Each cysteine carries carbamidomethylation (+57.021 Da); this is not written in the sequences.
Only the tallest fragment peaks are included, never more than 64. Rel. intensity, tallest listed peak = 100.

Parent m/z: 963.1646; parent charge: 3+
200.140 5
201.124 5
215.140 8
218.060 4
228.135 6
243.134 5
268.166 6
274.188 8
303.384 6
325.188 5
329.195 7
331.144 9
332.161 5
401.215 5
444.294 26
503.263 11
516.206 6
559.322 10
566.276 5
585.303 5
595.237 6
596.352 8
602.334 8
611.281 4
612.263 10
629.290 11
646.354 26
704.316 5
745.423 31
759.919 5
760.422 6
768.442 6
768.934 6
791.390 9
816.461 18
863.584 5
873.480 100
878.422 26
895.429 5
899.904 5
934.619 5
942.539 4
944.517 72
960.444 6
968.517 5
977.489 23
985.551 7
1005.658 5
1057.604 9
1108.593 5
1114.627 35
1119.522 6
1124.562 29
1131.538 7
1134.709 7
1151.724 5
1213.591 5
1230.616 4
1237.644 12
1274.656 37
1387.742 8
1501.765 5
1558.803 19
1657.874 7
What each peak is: none made
Peptide matches: unidentified
Precursor neutral mass: 2886.472 Da

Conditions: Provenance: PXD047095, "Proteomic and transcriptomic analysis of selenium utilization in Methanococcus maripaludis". In terms of species, the sample is from Methanococcus maripaludis. The study asks which genes and proteins of the methanogenic archaeon Methanococcus maripaludis respond to selenium supply. Five replicate cultures grown with selenite (culture 0) were serially passaged eight times in selenium-free medium (cultures 1 to 8), and the proteome and transcriptome of selenium-adequate and selenium-depleted cells were compared. Selenium sources and putative transporter mutants were further tested with a reporter strain. Experimental condition: strain: JJ (DSM 2067); genome: CP026606; material: cells; medium: McSe medium. The proteins had been digested by trypsin. Acquisition details: instrument Q Exactive, fragmentation HCD.